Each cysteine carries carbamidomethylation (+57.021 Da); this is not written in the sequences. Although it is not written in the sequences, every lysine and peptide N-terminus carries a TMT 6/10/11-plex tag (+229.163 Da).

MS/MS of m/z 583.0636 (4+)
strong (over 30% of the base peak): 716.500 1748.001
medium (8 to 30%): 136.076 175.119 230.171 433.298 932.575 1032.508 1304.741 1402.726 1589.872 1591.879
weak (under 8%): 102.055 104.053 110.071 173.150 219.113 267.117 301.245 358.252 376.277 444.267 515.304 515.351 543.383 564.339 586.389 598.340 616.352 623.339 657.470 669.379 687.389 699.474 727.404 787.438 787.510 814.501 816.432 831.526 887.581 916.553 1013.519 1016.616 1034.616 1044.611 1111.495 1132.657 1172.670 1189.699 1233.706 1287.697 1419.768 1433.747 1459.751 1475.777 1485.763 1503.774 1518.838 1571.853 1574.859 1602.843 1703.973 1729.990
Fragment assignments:
intact tag	230.171
b8	1402.726
y2	433.298
immonium Y	136.076
b9-H2O	1485.763
b9	1503.774
y3	564.339
b7	1287.697
y1	376.277
y4	727.404
b5	1044.611
b4	916.553
a9	1475.777
b6	1172.670
immonium E	102.055
b3	787.510
immonium M	104.053
b10	1602.843
a5	1016.616
Peptide call: AKEEQQDDTVYMGK - confident, 99%
Modified residues: only the fixed ones
Calculated mass: 2328.2240 Da
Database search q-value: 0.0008
Protein match: Dynactin subunit 1 (DCTN1, Q14203)
Location: 1234-1247
Species: Homo sapiens
Measured neutral mass: 2328.225 Da
Order taken from the database: A1-E3

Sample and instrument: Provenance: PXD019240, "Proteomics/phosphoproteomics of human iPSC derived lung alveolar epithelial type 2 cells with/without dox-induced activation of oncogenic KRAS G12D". Species sampled: Homo sapiens. Conditions of this sample: strain: iPSC line with NKX2-1 GFP and SFTPC tdTomato reporters; material: iPSC-derived alveolar epithelial type 2 cells; genotype: doxycycline-inducible KRAS G12D in AAVS1; extract: whole proteome; tmt mix: doxycycline vs vehicle. Digestion of the proteins employed trypsin. Run on Q Exactive HF-X. These are deconvoluted peaks, so an ion of higher charge, the precursor included, can appear at its 1+ m/z.